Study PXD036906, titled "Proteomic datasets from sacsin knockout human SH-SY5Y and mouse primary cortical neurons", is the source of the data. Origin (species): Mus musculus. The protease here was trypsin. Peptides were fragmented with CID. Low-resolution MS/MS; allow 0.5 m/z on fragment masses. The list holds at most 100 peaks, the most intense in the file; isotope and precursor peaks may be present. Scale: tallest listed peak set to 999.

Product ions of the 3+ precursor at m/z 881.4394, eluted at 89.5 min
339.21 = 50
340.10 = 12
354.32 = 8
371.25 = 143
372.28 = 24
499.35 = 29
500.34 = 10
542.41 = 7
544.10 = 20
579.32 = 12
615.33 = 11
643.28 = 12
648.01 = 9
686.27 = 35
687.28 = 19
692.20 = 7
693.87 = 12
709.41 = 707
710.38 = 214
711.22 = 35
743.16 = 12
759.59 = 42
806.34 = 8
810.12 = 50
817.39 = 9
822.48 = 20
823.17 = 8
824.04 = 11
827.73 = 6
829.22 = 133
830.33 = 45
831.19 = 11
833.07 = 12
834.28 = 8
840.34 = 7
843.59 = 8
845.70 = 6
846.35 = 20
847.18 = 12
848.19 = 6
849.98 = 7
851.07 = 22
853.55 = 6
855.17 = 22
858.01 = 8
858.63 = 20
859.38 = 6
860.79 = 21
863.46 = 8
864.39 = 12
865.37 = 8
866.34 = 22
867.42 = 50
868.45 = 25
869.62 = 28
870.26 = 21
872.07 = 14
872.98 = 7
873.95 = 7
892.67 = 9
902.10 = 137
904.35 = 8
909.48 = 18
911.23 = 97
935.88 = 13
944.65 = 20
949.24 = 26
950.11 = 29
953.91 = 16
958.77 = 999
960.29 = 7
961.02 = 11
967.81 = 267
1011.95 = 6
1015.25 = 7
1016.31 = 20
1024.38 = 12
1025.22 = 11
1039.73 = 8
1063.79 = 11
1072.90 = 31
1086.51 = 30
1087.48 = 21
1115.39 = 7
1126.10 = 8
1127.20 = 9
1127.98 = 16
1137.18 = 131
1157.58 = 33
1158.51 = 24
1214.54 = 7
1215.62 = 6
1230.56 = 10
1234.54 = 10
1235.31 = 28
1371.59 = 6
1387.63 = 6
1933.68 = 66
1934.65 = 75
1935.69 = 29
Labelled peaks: y3+ (371.25); y4+ (499.35); y6+ (709.41); y7+ (822.48); b6+ (686.27); b12+ (1086.51); b13+ (1157.58); b17++ (759.59); b18++ (810.12); b19++ (867.42); b20++ (911.23); b21+ (1933.68); b21++ (967.81); b19-H2O++ (858.63); b20-H2O++ (902.10); b21-H2O++ or b10+ (958.77); y3+ iso1 (372.28); y4+ iso1 (500.34); b6+ iso1 (687.28); y6+ iso1 (710.38); b12+ iso1 (1087.48); b13+ iso1 (1158.51); b21+ iso1 (1934.65)
What it could be:
* (+229.16)-GGAEAAGSAGGAAGGDMTDSIPLQPVR [confident]
PTMs: a TMT 6/10/11-plex tag on the N-terminus
Molecular formula: C106[13C]4H181N32[15N]O40S
Monoisotopic mass: 2641.2969 Da
Precursor mass error: -0.2 ppm
Explained intensity: 71%
Protein match: Phospholipid-transporting ATPase (Atp9a, Q6DI68)
Protein's organism: Mus musculus